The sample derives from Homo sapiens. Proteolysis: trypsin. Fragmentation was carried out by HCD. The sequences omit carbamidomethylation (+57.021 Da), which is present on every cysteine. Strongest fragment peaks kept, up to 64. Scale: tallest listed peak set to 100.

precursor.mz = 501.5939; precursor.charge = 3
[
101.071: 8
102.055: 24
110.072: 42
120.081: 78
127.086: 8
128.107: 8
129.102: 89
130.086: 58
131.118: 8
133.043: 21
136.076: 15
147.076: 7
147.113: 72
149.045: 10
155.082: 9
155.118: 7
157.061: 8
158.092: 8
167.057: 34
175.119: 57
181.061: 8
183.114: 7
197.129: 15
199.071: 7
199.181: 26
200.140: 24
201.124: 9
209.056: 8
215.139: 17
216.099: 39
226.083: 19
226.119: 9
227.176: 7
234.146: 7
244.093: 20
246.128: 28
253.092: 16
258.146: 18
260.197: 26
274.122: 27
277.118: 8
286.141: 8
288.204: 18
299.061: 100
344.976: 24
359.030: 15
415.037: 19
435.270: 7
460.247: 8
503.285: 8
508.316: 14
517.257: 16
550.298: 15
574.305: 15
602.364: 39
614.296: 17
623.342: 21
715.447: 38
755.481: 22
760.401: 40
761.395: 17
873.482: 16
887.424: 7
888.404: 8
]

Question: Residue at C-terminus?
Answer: It is lysine (K).

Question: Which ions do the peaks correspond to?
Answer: 147.113 [y(1) +K], 260.197 [y(2) +L], 508.316 [y(4) +TF], 623.342 [y(5) +D], 760.401 [y(6) +H], 873.482 [y(7) +I], 517.257 [y(8)++ +C], 244.093 [b(2) +NE], 129.102 [y(1)-H2O], 130.086 [y(1)-NH3], 226.083 [b(2)-H2O], 216.099 [a(2)], 102.055 [immonium E], 110.072 [immonium H], 120.081 [immonium F], 133.043 [immonium C(cam)]

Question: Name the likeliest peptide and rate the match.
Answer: {"NEILCIHDTFLK": "99%"}